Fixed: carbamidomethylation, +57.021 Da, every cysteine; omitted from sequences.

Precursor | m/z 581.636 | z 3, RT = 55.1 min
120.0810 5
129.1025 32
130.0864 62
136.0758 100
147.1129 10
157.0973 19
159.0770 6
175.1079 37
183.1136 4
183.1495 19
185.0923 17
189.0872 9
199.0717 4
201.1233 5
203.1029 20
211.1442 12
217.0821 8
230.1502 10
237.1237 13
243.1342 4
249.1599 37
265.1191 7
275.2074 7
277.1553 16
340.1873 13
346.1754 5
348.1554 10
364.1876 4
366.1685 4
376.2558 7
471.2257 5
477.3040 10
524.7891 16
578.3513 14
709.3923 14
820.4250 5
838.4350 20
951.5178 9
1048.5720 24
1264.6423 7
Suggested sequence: TTYLSEPLEMTTTKK (0.99)
Mods: none
Calculated monoisotopic mass: 1741.8808 Da
Explained intensity: 95%
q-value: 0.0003
Source protein: Long-chain-fatty-acid--CoA ligase, putative (TDE_0942, Q73P57)
Measured neutral mass: 1741.886 Da
Order not shown by the fragments: S5-E6
Identified fragments: 136.0758 [imm. Y], 130.0864 [y(1)-NH3], 249.1599 [internal YL-CO], 175.1079 [a(2)], 129.1025 [y(1)-H2O], 1048.5720 [y(9)], 203.1029 [b(2)], 838.4350 [y(7)], 183.1495 [internal PL-CO], 185.0923 [b(2)-H2O], 524.7891 [y(9)²⁺], 277.1553 [internal YL], 709.3923 [y(6)], 578.3513 [y(5)], 340.1873 [internal EPL], 237.1237 [internal TY-CO], 211.1442 [internal PL], 477.3040 [y(4)], 147.1129 [y(1)], 230.1502 [y(4)-H2O²⁺], 348.1554 [b(3)-H2O], 951.5178 [y(8)], 189.0872 [internal SE-CO], 217.0821 [internal SE], 275.2074 [y(2)], 1264.6423 [y(11)], 265.1191 [internal TY], 376.2558 [y(3)], 346.1754 [internal YLS-H2O], 820.4250 [y(7)-H2O], 201.1233 [internal LS], 471.2257 [internal PLEM], 364.1876 [internal YLS], 183.1136 [internal LS-H2O], 243.1342 [internal LE], 366.1685 [b(3)], 199.0717 [internal SE-H2O]

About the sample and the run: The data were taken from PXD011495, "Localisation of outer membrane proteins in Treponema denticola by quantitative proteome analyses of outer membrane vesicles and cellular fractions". The sample is from Treponema denticola ATCC 35405. Sample conditions: strain: ATCC 35405. Digestion of the proteins employed trypsin. Instrument = Q Exactive; fragmentation = HCD.